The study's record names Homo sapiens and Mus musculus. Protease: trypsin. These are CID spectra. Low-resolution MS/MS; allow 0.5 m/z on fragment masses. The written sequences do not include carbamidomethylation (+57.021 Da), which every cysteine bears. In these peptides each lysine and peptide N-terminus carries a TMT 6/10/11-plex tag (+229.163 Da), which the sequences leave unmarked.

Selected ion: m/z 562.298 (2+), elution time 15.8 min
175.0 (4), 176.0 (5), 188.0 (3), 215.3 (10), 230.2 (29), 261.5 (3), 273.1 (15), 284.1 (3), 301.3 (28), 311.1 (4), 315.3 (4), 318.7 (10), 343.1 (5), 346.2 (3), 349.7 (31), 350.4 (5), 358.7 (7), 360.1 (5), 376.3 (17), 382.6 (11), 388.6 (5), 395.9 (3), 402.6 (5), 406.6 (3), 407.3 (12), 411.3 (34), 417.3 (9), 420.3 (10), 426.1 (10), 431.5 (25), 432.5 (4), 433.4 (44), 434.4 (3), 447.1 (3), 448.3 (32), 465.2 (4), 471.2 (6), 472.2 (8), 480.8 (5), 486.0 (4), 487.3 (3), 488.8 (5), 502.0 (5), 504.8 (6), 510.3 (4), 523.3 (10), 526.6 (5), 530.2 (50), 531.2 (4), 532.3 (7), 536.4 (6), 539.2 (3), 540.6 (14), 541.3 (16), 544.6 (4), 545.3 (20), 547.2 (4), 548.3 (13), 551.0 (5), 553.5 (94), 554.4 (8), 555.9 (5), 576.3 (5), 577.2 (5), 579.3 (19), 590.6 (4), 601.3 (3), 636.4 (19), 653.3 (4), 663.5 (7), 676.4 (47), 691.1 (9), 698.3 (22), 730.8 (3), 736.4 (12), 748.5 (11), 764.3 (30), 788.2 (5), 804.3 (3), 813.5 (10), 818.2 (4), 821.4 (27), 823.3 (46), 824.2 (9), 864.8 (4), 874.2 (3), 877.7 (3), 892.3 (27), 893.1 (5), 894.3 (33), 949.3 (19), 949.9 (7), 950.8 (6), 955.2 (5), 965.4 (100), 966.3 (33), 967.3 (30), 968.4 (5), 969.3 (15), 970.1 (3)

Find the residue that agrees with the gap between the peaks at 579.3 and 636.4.
Difference 57.1, in line with glycine (G) (residue mass 57.0).

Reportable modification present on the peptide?
Negative.

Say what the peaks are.
y1 +R at 175.0 | y4 +GAG at 360.1 | y6 +GQ at 545.3 | y7 +M at 676.4 | y8 +F at 823.3 | b1 +A at 301.3 | b2 +F at 448.3 | b3 +M at 579.3 | b4 +G at 636.4 | b5 +Q at 764.3 | b6 +G at 821.4 | b7 +A at 892.3 | b6-17 at 804.3 | a2 at 420.3 | a1 or y6^2 at 273.1 | p-18^2 at 553.5 | y8+i at 824.2

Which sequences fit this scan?
1) AFMGQGAGR | 0.99

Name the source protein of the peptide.
Keratin, type II cytoskeletal 79 (KRT79, Q5XKE5, Homo sapiens), residues 94 to 102.

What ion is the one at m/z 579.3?
The m/z 579.3 peak is b3, meaning the first 3 residues (AFM), charge 1+.